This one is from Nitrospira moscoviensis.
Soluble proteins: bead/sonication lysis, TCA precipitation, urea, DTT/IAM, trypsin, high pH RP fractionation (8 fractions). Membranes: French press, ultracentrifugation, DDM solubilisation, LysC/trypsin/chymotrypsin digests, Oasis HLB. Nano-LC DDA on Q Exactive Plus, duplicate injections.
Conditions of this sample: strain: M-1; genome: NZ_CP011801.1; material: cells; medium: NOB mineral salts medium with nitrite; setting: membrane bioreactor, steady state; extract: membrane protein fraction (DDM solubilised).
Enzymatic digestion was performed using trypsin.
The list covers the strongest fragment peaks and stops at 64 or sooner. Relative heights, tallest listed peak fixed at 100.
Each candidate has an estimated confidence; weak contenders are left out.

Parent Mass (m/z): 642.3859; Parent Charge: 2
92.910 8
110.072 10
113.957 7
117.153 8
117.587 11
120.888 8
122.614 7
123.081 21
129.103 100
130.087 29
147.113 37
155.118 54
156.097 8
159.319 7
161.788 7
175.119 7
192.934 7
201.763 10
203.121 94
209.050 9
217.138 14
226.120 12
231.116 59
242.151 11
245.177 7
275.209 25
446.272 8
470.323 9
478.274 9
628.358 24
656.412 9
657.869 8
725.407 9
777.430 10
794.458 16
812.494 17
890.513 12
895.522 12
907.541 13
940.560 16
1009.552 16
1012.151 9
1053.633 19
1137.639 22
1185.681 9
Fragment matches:
129.10,y1-H2O
203.12,a2
231.12,b2
147.11,y1
130.09,y1-NH3
275.21,y2
628.36,b5
1137.64,b10
1053.63,y9
940.56,y8
1009.55,b9
895.52,b8
242.15,internal IQ
656.41,y6
725.41,b6
446.27,y4
Leading candidate: VMIQRPLGNKK (confidence 0.99)
Mods: none
Molecular formula: C56H102N18O14S
Calculated monoisotopic mass: 1282.7544 Da
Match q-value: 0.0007
From protein: Putative Nitrite oxidoreductase, cytochrome c containing membrane subunit (NITMOv2_3640, A0A0K2GHE3)
Residues: 498-508
Observed mass: 1282.757 Da
Cleavage: one end was not made by the enzyme